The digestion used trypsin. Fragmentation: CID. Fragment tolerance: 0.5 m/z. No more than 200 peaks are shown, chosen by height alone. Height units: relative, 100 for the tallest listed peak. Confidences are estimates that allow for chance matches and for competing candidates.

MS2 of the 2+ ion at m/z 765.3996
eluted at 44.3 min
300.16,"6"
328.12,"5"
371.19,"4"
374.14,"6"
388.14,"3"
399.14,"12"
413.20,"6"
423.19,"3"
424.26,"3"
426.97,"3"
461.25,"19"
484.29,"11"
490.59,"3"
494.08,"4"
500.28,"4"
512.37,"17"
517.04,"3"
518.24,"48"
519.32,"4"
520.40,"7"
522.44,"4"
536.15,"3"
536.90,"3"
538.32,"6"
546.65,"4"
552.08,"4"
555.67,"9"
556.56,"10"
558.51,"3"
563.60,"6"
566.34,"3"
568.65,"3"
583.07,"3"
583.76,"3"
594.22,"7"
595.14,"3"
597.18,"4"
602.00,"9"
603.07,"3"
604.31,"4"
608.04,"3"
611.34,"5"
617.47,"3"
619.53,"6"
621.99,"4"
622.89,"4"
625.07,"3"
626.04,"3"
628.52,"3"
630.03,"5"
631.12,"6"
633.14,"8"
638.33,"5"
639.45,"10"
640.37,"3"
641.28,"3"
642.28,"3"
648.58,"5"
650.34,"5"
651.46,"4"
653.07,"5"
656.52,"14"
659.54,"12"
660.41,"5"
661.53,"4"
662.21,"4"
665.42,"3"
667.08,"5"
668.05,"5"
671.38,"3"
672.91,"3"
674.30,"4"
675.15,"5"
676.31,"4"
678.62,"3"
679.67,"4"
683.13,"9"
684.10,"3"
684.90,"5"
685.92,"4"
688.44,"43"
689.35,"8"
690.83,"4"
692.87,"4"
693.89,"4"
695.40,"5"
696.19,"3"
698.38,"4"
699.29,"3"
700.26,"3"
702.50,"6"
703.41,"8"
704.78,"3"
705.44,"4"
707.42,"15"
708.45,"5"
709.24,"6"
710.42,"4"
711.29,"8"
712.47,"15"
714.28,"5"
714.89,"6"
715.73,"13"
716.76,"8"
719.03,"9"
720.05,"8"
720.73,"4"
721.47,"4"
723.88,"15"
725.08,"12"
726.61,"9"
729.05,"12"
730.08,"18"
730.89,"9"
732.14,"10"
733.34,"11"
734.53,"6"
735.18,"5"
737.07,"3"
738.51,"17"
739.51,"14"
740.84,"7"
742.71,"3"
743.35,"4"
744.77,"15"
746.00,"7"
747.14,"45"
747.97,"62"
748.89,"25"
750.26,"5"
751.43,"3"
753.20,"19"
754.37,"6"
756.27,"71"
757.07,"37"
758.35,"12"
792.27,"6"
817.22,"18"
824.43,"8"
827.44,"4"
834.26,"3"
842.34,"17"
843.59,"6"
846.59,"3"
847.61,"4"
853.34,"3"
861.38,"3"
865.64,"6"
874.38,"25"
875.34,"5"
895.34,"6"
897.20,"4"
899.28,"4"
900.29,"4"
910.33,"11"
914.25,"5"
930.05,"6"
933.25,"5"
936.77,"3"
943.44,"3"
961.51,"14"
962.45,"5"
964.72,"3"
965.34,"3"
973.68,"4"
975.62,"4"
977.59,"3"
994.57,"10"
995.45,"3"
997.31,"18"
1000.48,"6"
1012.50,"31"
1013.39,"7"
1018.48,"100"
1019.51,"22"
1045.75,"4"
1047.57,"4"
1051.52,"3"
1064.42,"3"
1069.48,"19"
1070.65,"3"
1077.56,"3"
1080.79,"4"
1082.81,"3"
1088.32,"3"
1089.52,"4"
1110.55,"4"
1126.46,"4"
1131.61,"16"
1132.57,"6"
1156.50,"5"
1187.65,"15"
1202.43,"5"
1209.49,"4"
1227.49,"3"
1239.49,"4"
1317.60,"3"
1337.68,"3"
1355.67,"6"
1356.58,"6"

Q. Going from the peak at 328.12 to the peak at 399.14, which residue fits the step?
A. With a residue mass of 71.04, alanine (A) matches the gap of 71.02.

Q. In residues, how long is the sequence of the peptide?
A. Residues: 16.

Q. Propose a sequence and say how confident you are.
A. LVDAIGSGEGLGSAQR (0.99)

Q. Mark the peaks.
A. y11 1018.48, precursor-H2O++ 756.27, y5 518.24, y7 688.44, b11 1012.50, y9 874.38, y11 isotope 1019.51, b12 1069.48, y4 461.25, b9 842.34, b5 512.37, y12 1131.61, y10 961.51, b4 399.14, y14++ 659.54, a5 484.29, b11-H2O 994.57, y13++ 602.00, b9-H2O 824.43, y7 isotope 689.35, b11 isotope 1013.39, b15 1355.67, b15 isotope 1356.58, y12 isotope 1132.57, y11-H2O 1000.48, a3 300.16, y3 374.14, b7-H2O 638.33, b3 328.12, b13 1156.50, y10 isotope 962.45, y9 isotope 875.34, a4 371.19, y5 isotope 519.32, b12 isotope 1070.65, y10-H2O 943.44, b11-H2O isotope 995.45, y14 1317.60, b12-H2O 1051.52, b15-H2O 1337.68

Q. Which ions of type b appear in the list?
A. b3, b4, b5, b9, b11, b12, b13 and b15.

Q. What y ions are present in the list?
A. y3, y4, y5, y7, y9, y10, y11, y12, y13 and y14.

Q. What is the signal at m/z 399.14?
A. The identity of the m/z 399.14 peak is b4: the first 4 residues (LVDA), charge 1+.

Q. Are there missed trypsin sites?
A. Missed sites: 0.